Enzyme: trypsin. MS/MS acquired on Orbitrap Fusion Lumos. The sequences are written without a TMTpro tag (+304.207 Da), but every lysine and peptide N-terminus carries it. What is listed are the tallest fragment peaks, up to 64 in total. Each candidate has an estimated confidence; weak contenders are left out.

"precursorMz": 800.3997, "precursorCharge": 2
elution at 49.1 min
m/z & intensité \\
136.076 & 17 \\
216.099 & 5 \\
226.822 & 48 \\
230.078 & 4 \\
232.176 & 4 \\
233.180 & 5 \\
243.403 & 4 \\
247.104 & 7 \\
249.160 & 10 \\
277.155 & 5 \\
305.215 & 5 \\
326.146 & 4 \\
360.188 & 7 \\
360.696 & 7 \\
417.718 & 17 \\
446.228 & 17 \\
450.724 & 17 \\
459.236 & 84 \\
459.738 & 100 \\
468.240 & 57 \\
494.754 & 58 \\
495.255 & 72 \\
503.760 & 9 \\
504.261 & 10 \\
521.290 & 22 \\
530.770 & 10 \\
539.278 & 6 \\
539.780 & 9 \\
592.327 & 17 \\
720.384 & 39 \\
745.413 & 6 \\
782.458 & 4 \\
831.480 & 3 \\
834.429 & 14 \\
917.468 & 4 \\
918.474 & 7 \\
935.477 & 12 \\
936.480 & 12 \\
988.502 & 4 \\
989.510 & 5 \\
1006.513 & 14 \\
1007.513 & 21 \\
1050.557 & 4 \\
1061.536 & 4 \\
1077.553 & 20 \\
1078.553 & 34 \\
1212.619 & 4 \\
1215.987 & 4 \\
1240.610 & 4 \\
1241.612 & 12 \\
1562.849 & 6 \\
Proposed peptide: TDAQNTAAYIGNG
Est. probability: 0.99
Not ruled out: none close
Mods: only the fixed ones; Calculated monoisotopic mass: 1598.7861 Da; Mass error: -0.8 ppm; Matched intensity: 24%; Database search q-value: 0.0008; Specificity: one end was not made by the enzyme; Order taken from the database: T1-D2, G11-G13
Identified fragments: 247.104 is y3 +GNG, 360.188 is y4 +I, 521.290 is b2 +TD, 592.327 is b3 +A, 720.384 is b4 +Q, 834.429 is b5 +N, 935.477 is b6 +T, 1006.513 is b7 +A, 1077.553 is b8 +A, 1240.610 is b9 +Y, 230.078 is y3-NH3, 917.468 is b6-H2O, 988.502 is b7-H2O, 1212.619 is a9, 136.076 is immonium Y, 305.215 is cleaved tag, 936.480 is b6 isotope